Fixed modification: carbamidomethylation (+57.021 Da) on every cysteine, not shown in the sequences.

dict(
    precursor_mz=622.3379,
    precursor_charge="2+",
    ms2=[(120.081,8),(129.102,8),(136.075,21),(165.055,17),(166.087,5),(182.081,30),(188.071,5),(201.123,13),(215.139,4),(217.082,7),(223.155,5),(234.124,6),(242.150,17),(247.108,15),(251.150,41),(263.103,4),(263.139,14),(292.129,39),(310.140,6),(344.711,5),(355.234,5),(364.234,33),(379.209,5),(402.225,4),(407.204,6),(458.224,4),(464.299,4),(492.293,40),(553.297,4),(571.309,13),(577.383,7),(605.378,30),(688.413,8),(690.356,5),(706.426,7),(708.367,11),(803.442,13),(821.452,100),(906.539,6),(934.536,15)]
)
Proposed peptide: IHLQLTDIQY
Match probability: 99%
Chemical formula: C57H90N14O17; Intensity explained: 77%; Protein: Vitellogenin-5 (vit-5, P06125); Protein's organism: Caenorhabditis elegans; Measured neutral mass: 1242.661 Da; Residues whose order the peaks leave open: I1-H2
Identified fragments: 182.081 = y1 | 310.140 = y2 | 251.150 = b2 | 364.234 = b3 | 492.293 = b4 | 605.378 = b5 | 706.426 = b6 | 821.452 = b7 | 934.536 = b8 | 292.129 = y2-H2O | 688.413 = b6-H2O | 344.711 = b6-H2O^2 | 803.442 = b7-H2O | 402.225 = b7-H2O^2 | 223.155 = a2 | 464.299 = a4 | 577.383 = a5 | 906.539 = a8 | 215.139 = int. LT | 217.082 = int. TD | 242.150 = int. LQ | 355.234 = int. LQL | 379.209 = int. HLQ | 458.224 = int. QLTD | 136.075 = imm(Y)

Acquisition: The origin of the sample is Caenorhabditis elegans. Sample details: strain: syp-4::ha(ie29); gfp::cosa-1(meIs8); genotype: HA-tagged SYP-4, GFP-tagged COSA-1; material: meiotic nuclei from germline; time: young adult (48 hours after L1); medium: peptone-enriched nematode growth medium with E. coli OP50; treatment: bait: anti-HA antibody (SYP-4::HA); extract: anti-HA immunoprecipitation, in-gel digestion. Digestion of the proteins employed chymotrypsin.